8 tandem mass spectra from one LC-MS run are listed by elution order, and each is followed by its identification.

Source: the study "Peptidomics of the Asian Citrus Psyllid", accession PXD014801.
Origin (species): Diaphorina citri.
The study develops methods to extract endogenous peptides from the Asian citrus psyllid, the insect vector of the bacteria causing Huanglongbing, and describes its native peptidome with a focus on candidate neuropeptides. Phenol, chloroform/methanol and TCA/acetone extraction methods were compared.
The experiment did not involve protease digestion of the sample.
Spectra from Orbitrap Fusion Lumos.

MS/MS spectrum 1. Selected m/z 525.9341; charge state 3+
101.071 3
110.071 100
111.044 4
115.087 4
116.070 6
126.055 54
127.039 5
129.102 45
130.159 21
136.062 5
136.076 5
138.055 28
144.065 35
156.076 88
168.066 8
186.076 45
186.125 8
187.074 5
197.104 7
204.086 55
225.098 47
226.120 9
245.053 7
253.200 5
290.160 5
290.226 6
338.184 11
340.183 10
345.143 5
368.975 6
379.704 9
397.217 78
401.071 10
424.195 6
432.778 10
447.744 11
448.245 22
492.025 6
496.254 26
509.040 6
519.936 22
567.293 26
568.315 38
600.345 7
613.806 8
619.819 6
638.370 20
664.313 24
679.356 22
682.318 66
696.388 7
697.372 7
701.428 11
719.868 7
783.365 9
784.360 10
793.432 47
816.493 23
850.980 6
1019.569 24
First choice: HSISAADTPQGKNLH - 0.99
PTMs: none
Formula: C66H106N22O23
Peaks accounted for:
* 101.071 = imm Q
* 110.071 = imm H
* 156.076 = y(1)
* 186.125 = GK internal
* 197.104 = a(2)
* 225.098 = b(2)
* 226.120 = PQ internal
* 338.184 = b(3)
* 340.183 = y(6)-NH3 2+
* 345.143 = SAAD internal
* 397.217 = y(7) 2+
* 447.744 = y(8) 2+
* 496.254 = b(5)
* 519.936 = parent-H2O 3+
* 567.293 = b(6)
* 568.315 = y(5)
* 619.819 = y(12) 2+
* 664.313 = b(7)-H2O
* 679.356 = y(6)-NH3
* 682.318 = b(7)
* 696.388 = y(6)
* 719.868 = y(14) 2+
* 783.365 = b(8)
* 793.432 = y(7)

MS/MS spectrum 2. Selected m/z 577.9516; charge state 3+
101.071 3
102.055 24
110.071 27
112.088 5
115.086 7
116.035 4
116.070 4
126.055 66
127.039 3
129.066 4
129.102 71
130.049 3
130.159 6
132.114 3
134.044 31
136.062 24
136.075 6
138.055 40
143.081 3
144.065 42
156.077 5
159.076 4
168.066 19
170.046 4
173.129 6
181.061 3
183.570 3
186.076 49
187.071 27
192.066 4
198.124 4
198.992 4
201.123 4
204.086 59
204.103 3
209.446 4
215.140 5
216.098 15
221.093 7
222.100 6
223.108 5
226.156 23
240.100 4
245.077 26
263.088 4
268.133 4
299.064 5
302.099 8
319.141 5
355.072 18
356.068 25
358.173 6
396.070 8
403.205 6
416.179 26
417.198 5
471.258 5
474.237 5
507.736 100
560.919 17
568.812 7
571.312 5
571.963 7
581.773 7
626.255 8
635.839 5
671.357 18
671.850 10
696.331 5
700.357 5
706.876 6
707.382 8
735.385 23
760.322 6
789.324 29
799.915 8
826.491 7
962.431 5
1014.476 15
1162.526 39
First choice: KNDIKKEDGLEAAGED - 0.90
PTMs: none
Formula: C71H118N20O30
Peaks accounted for:
* 102.055 = imm E
* 116.035 = y(1)-H2O
* 134.044 = y(1)
* 245.077 = y(2)-H2O
* 263.088 = y(2)
* 302.099 = y(3)-H2O
* 358.173 = b(3)
* 471.258 = b(4)
* 571.312 = b(10) 2+
* 635.839 = b(11) 2+
* 671.357 = b(12) 2+
* 706.876 = b(13) 2+
* 707.382 = b(13) 2+ isotope
* 735.385 = b(14) 2+
* 799.915 = b(15) 2+

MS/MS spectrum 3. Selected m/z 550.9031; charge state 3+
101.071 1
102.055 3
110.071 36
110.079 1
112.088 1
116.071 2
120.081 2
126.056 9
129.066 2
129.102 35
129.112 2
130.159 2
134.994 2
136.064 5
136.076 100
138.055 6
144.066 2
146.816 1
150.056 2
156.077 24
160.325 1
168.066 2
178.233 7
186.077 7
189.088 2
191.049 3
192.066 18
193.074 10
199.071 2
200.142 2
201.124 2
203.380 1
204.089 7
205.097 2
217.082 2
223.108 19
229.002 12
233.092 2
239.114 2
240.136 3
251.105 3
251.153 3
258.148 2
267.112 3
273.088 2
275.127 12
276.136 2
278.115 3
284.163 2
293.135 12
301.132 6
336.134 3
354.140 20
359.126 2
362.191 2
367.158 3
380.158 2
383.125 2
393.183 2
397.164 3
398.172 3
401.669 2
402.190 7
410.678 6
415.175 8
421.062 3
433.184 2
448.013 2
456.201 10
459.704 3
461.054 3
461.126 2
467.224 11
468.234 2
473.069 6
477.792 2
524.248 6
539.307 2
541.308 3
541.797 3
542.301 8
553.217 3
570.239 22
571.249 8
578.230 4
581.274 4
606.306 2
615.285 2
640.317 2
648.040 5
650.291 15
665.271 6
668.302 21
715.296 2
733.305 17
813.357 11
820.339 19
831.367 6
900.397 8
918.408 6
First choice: SEHLGGSYSYNYHH - 0.99
PTMs: none
Formula: C73H95N21O24
Peaks accounted for:
* 102.055 = imm E
* 110.071 = imm H
* 136.076 = imm Y
* 156.077 = y(1)
* 189.088 = a(2)
* 199.071 = b(2)-H2O
* 217.082 = b(2)
* 223.108 = SY-CO internal
* 233.092 = SY-H2O internal
* 239.114 = EH-CO internal
* 251.105 = SY internal
* 251.153 = HL internal
* 267.112 = EH internal
* 275.127 = y(2)-H2O
* 278.115 = YN internal
* 293.135 = y(2)
* 301.132 = YH internal
* 336.134 = b(3)-H2O
* 354.140 = b(3)
* 367.158 = y(5) 2+
* 401.669 = y(6)-H2O 2+
* 410.678 = y(6) 2+
* 415.175 = NYH internal
* 456.201 = y(3)
* 459.704 = b(9) 2+
* 467.224 = b(4)
* 524.248 = b(5)
* 553.217 = y(4)-NH3
* 570.239 = y(4)
* 581.274 = b(6)
* 650.291 = b(7)-H2O
* 668.302 = b(7)
* 733.305 = y(5)
* 813.357 = b(8)-H2O
* 820.339 = y(6)
* 831.367 = b(8)
* 900.397 = b(9)-H2O
* 918.408 = b(9)

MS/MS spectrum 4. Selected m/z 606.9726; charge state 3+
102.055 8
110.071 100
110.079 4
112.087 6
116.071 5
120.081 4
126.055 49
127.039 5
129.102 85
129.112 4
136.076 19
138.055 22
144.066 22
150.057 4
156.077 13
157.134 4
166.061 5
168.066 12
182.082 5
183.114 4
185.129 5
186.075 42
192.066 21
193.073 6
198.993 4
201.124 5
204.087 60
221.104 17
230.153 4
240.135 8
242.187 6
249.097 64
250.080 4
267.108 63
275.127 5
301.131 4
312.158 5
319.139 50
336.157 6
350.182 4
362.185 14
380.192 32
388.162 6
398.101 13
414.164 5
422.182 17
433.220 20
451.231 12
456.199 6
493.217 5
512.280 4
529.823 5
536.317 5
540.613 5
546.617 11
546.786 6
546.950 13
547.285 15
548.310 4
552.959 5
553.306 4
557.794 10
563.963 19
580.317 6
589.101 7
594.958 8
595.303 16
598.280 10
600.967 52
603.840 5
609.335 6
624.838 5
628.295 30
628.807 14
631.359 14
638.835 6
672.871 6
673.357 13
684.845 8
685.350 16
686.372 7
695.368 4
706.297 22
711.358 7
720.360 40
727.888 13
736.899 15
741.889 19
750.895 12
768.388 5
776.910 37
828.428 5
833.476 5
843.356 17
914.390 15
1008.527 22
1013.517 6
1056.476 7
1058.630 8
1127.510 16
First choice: EHLAIKAAAAHSYHHY - 0.99
PTMs: none
Formula: C83H119N25O22
Peaks accounted for:
* 102.055 = a(1)
* 110.071 = imm H
* 136.076 = imm Y
* 157.134 = LA-CO internal
* 182.082 = y(1)
* 185.129 = LA internal
* 242.187 = IK internal
* 249.097 = b(2)-H2O
* 267.108 = b(2)
* 275.127 = HH internal
* 301.131 = y(2)-H2O
* 319.139 = y(2)
* 362.185 = b(3)-H2O
* 380.192 = b(3)
* 388.162 = HSY internal
* 422.182 = y(6) 2+
* 433.220 = b(4)-H2O
* 451.231 = b(4)
* 456.199 = y(3)
* 493.217 = y(8) 2+
* 548.310 = b(11)-H2O 2+
* 563.963 = y(15) 3+
* 600.967 = parent-H2O 3+
* 628.295 = y(11) 2+
* 673.357 = b(13)-H2O 2+
* 684.845 = y(12) 2+
* 706.297 = y(5)
* 711.358 = y(13)-H2O 2+
* 720.360 = y(13) 2+
* 741.889 = b(14)-H2O 2+
* 750.895 = b(14) 2+
* 768.388 = y(14)-NH3 2+
* 776.910 = y(14) 2+
* 843.356 = y(6)
* 914.390 = y(7)
* 1056.476 = y(9)
* 1127.510 = y(10)

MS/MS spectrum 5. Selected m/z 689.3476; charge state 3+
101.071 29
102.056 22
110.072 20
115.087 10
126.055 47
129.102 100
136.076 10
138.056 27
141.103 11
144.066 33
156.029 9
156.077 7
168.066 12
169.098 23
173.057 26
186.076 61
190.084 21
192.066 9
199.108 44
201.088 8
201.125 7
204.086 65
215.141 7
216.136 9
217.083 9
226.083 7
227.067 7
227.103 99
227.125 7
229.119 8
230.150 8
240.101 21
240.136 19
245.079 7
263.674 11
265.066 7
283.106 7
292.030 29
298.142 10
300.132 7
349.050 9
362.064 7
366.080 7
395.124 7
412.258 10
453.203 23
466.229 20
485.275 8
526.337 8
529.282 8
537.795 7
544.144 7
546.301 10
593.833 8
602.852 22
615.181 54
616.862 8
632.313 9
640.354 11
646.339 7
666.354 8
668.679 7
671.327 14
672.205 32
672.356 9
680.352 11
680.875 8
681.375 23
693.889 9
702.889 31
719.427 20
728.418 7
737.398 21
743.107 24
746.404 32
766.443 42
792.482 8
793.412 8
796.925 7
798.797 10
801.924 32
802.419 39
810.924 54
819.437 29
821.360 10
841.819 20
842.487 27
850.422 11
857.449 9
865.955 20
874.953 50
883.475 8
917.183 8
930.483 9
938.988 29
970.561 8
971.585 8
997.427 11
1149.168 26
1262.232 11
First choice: EAIDRHQKLLAESEQQNG - 0.99
PTMs: none
Formula: C85H140N28O32
Peaks accounted for:
* 101.071 = imm Q
* 102.056 = a(1)
* 110.072 = imm H
* 173.057 = y(2)-NH3
* 190.084 = y(2)
* 201.088 = b(2)
* 300.132 = y(3)-H2O
* 537.795 = b(9)-NH3 2+
* 546.301 = b(9) 2+
* 593.833 = b(10)-H2O 2+
* 602.852 = b(10) 2+
* 646.339 = y(17) 3+
* 693.889 = b(12)-H2O 2+
* 702.889 = b(12) 2+
* 737.398 = b(13)-H2O 2+
* 746.404 = b(13) 2+
* 801.924 = b(14)-H2O 2+
* 802.419 = b(14)-NH3 2+
* 810.924 = b(14) 2+
* 819.437 = y(14) 2+
* 850.422 = b(7)
* 865.955 = b(15)-H2O 2+
* 874.953 = b(15) 2+
* 930.483 = b(16)-NH3 2+
* 938.988 = b(16) 2+

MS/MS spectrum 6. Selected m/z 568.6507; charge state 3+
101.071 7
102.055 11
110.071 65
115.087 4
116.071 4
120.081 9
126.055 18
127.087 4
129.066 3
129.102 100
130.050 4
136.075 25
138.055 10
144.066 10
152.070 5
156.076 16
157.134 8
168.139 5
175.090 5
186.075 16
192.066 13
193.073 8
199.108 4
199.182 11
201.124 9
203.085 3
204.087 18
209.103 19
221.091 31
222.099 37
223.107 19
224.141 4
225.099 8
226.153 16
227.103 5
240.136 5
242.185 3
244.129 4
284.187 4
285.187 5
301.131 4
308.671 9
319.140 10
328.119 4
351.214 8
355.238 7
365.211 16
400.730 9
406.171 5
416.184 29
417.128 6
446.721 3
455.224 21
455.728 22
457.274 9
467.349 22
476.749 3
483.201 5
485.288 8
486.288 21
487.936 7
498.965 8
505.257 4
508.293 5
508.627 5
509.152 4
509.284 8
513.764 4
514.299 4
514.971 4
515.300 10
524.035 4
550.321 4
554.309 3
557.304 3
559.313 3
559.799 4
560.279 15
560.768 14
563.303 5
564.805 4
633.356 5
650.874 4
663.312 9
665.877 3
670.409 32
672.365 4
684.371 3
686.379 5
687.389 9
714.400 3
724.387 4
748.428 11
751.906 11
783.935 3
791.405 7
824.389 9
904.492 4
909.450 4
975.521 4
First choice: HAKAAHLALKSAVSHY - 0.99
PTMs: none
Formula: C77H122N24O20
Peaks accounted for:
* 110.071 = imm H
* 136.075 = imm Y
* 209.103 = b(2)
* 240.136 = b(5) 2+
* 301.131 = y(2)-H2O
* 308.671 = b(6) 2+
* 319.140 = y(2)
* 365.211 = b(7) 2+
* 400.730 = b(8) 2+
* 406.171 = y(3)
* 457.274 = b(9) 2+
* 663.312 = y(6)
* 684.371 = y(13) 2+
* 748.428 = y(14) 2+
* 783.935 = y(15) 2+
* 791.405 = y(7)
* 904.492 = y(8)
* 975.521 = y(9)

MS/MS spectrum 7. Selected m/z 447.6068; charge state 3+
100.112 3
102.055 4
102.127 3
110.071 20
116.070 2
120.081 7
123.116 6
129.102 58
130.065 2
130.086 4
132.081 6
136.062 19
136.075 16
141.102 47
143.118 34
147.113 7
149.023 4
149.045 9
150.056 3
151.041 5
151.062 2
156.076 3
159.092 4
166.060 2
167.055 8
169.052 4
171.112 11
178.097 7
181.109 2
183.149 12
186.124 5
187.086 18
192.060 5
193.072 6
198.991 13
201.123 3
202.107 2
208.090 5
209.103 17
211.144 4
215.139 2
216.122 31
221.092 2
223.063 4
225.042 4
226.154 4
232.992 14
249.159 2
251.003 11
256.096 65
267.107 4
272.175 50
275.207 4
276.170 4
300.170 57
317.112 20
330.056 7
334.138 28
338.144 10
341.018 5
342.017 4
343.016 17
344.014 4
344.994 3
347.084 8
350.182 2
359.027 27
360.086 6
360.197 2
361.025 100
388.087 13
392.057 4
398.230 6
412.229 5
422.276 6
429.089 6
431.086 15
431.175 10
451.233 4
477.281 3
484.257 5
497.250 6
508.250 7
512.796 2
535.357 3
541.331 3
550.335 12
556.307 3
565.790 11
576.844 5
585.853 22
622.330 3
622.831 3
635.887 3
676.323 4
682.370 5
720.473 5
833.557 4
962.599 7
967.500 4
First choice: AVAHEIGKIFKK - 0.90
PTMs: none
Formula: C63H105N17O15
Peaks accounted for:
* 102.055 = imm E
* 110.071 = imm H
* 120.081 = imm F
* 129.102 = y(1)-H2O
* 130.086 = y(1)-NH3
* 143.118 = a(2)
* 147.113 = y(1)
* 171.112 = b(2)
* 275.207 = y(2)
* 422.276 = y(3)
* 508.250 = b(5)
* 535.357 = y(4)
* 541.331 = y(9)-H2O 2+
* 550.335 = y(9) 2+
* 576.844 = y(10)-H2O 2+
* 585.853 = y(10) 2+
* 720.473 = y(6)
* 833.557 = y(7)
* 962.599 = y(8)

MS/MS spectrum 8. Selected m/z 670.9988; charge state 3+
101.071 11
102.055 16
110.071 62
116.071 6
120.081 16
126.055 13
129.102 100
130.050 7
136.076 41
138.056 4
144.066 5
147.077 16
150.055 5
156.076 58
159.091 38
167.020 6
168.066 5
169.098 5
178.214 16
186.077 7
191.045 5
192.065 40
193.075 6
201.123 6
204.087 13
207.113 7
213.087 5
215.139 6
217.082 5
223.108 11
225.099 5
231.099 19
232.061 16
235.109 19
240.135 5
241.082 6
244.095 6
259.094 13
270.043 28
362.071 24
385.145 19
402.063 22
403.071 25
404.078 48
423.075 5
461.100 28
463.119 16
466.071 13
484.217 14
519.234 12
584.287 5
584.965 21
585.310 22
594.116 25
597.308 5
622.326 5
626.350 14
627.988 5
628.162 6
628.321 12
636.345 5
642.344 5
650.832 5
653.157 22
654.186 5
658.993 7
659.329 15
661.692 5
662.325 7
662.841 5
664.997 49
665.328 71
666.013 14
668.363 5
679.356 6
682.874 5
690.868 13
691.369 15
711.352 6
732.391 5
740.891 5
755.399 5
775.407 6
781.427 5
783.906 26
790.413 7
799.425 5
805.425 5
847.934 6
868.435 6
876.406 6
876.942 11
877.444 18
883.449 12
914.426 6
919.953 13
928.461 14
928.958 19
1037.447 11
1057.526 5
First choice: EEWWEKRQKNLVGGDH - 0.99
PTMs: none
Formula: C89H131N27O27
Peaks accounted for:
* 101.071 = imm Q
* 102.055 = a(1)
* 110.071 = imm H
* 156.076 = y(1)
* 159.091 = imm W
* 193.075 = y(4) 2+
* 231.099 = a(2)
* 241.082 = b(2)-H2O
* 259.094 = b(2)
* 385.145 = y(4)
* 484.217 = y(5)
* 597.308 = y(6)
* 626.350 = y(11) 2+
* 627.988 = y(15) 3+
* 650.832 = b(9) 2+
* 664.997 = parent-H2O 3+
* 665.328 = parent-NH3 3+
* 690.868 = y(12) 2+
* 691.369 = y(12) 2+ isotope
* 711.352 = y(7)
* 775.407 = y(13)-NH3 2+
* 783.906 = y(13) 2+
* 805.425 = b(12)-NH3 2+
* 868.435 = y(14)-NH3 2+
* 876.942 = y(14) 2+
* 877.444 = y(14) 2+ isotope
* 919.953 = b(15)-NH3 2+
* 928.461 = b(15) 2+
* 928.958 = b(15) 2+ isotope